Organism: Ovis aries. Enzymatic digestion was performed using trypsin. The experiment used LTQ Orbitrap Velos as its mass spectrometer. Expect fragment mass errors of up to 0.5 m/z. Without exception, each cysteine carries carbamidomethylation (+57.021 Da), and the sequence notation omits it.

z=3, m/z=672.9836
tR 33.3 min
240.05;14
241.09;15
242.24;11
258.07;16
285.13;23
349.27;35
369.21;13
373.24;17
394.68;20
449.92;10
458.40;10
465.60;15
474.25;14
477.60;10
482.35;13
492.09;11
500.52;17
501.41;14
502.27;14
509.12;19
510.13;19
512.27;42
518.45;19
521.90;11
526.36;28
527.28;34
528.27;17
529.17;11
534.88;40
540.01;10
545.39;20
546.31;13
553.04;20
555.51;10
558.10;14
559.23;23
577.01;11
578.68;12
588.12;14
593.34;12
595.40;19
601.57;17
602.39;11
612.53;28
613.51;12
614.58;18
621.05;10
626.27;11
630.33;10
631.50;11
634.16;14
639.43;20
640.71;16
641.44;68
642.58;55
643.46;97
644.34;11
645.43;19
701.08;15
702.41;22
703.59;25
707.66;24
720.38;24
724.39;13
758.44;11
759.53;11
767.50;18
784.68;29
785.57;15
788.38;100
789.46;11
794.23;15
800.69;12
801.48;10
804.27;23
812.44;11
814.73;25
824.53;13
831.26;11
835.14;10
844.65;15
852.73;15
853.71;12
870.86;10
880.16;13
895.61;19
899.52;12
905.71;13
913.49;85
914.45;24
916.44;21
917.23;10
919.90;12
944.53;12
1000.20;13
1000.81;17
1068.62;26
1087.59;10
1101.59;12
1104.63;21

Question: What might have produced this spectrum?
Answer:
- IQKLESDVSTQM(+15.99)EYCR(+14.02) 0.85
- another sequence or form 0.15

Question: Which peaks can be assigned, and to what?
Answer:
349.27 → y2
512.27 → y3
553.04 → y8 2+
612.53 → b5
613.51 → b5 13C
641.44 → y4
703.59 → y11 2+
788.38 → y5
789.46 → y5 13C
824.53 → y13 2+
835.14 → b14 2+
913.49 → b8
914.45 → b8 13C
916.44 → y6
1101.59 → b10
1104.63 → y8

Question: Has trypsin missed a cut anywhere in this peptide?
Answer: Number missed: 1, directly after K3.